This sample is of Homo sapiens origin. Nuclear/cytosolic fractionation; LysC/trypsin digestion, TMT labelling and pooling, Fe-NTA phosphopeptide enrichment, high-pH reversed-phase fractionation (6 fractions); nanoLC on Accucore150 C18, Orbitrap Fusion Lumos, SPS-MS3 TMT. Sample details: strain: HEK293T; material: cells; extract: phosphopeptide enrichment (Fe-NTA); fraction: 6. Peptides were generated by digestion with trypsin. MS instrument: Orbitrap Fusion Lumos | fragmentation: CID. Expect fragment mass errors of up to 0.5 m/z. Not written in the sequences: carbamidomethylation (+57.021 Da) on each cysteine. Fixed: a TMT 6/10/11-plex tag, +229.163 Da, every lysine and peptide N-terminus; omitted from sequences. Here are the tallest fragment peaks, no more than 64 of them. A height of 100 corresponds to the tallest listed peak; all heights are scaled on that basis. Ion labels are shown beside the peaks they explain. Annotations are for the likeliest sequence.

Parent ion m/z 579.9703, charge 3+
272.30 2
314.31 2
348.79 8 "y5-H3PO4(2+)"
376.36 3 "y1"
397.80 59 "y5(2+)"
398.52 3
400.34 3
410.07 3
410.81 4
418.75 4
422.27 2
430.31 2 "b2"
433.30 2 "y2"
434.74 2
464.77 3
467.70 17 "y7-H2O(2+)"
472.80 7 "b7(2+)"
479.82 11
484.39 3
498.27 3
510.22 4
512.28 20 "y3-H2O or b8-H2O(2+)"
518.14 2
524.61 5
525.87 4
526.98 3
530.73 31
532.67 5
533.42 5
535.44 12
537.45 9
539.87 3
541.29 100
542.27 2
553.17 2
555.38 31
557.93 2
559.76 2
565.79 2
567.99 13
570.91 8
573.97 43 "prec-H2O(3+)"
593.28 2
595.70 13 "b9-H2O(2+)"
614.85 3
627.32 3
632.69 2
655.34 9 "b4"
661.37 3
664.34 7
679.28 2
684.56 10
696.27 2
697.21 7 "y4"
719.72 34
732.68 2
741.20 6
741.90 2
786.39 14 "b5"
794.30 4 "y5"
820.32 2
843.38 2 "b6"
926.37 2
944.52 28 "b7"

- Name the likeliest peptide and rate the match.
  VTPQMGTPS[+79.9663]PGK
Reliability: secure

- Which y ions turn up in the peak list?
  y1, y2, y4 and y5.

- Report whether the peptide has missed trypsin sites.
  None were missed.